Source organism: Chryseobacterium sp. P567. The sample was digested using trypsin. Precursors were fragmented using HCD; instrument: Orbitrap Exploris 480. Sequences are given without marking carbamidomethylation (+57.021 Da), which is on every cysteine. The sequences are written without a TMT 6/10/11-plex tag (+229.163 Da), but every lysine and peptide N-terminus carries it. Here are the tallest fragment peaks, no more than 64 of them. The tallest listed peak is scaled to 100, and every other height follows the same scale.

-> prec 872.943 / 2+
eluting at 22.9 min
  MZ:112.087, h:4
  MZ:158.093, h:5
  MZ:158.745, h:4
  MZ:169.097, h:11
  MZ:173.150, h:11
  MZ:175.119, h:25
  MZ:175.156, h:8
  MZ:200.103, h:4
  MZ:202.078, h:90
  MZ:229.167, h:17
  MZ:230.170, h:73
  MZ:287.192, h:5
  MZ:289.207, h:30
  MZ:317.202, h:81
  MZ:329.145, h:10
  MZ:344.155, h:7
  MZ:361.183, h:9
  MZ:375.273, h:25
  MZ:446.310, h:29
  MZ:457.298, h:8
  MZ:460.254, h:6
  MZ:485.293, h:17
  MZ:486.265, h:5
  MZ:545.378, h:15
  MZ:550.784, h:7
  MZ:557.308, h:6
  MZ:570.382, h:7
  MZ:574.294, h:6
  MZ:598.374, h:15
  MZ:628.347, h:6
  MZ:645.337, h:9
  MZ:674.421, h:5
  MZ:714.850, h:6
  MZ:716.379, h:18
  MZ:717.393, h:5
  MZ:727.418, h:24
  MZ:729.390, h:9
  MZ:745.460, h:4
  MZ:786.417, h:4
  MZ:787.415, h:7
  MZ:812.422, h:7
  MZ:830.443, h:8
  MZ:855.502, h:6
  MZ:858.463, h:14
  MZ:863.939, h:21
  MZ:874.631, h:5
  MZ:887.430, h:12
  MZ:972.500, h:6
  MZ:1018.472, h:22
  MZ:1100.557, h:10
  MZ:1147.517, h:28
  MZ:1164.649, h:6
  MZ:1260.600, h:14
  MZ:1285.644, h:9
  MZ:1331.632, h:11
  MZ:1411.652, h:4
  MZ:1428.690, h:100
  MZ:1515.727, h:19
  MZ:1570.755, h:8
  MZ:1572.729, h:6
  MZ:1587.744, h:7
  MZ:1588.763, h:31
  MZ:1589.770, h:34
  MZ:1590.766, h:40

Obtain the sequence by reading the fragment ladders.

Precursor m/z 872.943 at 2+ works out to 1743.871 Da neutral mass.

y series, read from the C-terminus, starting from water plus a proton (19.018):
y1 175.119: +156.101 = R
y ion 361.183: +186.064 = possibly W, or A + D, or E + G (order not shown)
y ion 460.254: +99.071 = V
y ion 574.294: +114.040 = N
y ion 645.337: +71.043 = A
y ion 887.430: +242.093 = possibly N + Q (order not shown)
y ion 1018.472: +131.042 = M
y ion 1147.517: +129.045 = E
y ion 1260.600: +113.083 = L/I
y ion 1331.632: +71.032 = A
y ion 1428.690: +97.058 = P
Between the last y ion and the whole peptide (MH+): 316.19 = S with the terminal +229.16

b-ion ladder, read starting at the N-terminus, from a single proton (1.007):
b1 317.202: +316.195 = S with the terminal +229.16
b3 485.293: +168.091 = possibly A + P (order not shown)
b4 598.374: +113.081 = L/I
b5 727.418: +129.044 = E
b6 858.463: +131.045 = M
b7 972.500: +114.037 = N
b8 1100.557: +128.057 = Q
b10 1285.644: +185.087 = possibly A + N, or G + Q (order not shown)

So far the sequence reads SPALEMNQANV<186.064>R, with masses in place of the unread parts. L = Leu or Ile.

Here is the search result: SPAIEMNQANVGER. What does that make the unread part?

GE accounts for the 186.064 gap (calc. 186.064).
Total: 1743.878 Da calculated, 1743.871 Da from the precursor.

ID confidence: secure, 99%
Interpreted peaks: Imm-R-NH3 = 112.087 | y(1)-NH3 = 158.093 | PA internal = 169.097 | y(1) = 175.119 | QA internal = 200.103 | intact tag = 230.170 | a(1) = 289.207 | b(1) = 317.202 | y(3)-NH3 = 344.155 | y(3) = 361.183 | a(3) = 457.298 | y(4) = 460.254 | b(3) = 485.293 | a(4) = 570.382 | y(5) = 574.294 | b(4) = 598.374 | y(6) = 645.337 | y(13) 2+ = 714.850 | b(5) = 727.418 | b(6) = 858.463 | precursor-H2O 2+ = 863.939 | y(8) = 887.430 | b(7) = 972.500 | y(9) = 1018.472 | b(8) = 1100.557 | y(10) = 1147.517 | y(11) = 1260.600 | b(10) = 1285.644 | y(12) = 1331.632 | y(13)-NH3 = 1411.652 | y(13) = 1428.690 | b(13) = 1570.755